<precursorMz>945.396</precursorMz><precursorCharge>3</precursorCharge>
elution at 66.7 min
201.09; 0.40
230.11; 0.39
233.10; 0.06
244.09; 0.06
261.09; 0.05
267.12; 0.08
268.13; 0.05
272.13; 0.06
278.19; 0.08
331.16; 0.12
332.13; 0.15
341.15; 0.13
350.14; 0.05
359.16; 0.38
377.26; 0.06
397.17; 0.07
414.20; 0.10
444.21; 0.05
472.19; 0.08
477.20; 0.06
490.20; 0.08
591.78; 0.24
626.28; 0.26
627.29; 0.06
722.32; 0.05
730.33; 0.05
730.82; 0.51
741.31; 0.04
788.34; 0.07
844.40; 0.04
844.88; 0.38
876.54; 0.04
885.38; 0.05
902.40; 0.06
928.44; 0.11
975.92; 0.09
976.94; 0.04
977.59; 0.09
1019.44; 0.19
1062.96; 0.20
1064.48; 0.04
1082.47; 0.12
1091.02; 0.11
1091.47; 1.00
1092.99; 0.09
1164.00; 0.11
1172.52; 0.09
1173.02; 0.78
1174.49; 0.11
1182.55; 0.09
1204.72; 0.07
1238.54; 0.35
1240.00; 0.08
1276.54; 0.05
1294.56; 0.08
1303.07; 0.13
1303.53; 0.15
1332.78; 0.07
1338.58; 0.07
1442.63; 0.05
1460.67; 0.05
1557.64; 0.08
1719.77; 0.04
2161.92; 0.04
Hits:
* SAAEMYGSSFDLDYDFQR(+10)DYYDR(+10) | 99%
Formula: C112[13C]12H168N22[15N]8O44S
Calculated monoisotopic mass: 2833.1717 Da
Explained intensity: 71%
Bond coverage: 15 of 22
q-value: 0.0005
Protein match: Isoform C1 of Heterogeneous nuclear ribonucleoproteins C1/C2 (HNRNPC, P07910-2)
Protein positions: 100-122
Organism: Homo sapiens
Neutral mass: 2833.166 Da
Annotation: int. AE 201.09; b3 230.11; int. EM-CO 233.10; int. EM 261.09; int. AAE 272.13; a4 331.16; int. AEM 332.13; b4-H2O 341.15; int. SFD 350.14; b4 359.16; b5-H2O 472.19; b5 490.20; y8^2 591.78; y4 626.28; y10-NH3^2 722.32; y10^2 730.82; y5 741.31; y11^2 788.34; y12^2 844.88; y13^2 902.40; y14^2 975.92; y15^2 1019.44; y16^2 1062.96; y17-H2O^2 1082.47; y17^2 1091.47; y18-H2O^2 1164.00; y18^2 1173.02; y8 1182.55; y21^2 1338.58; y10-H2O 1442.63; y11-H2O 1557.64

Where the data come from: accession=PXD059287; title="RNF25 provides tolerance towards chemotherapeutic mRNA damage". Sample origin: Homo sapiens. Experimental condition: strain: HAP1; material: cells; dose: 5 µM; time: 4 hours; extract: diGly (ubiquitin remnant) peptide enrichment. Proteins were proteolysed with trypsin. MS2 spectra: HCD, acquired on Q Exactive Plus.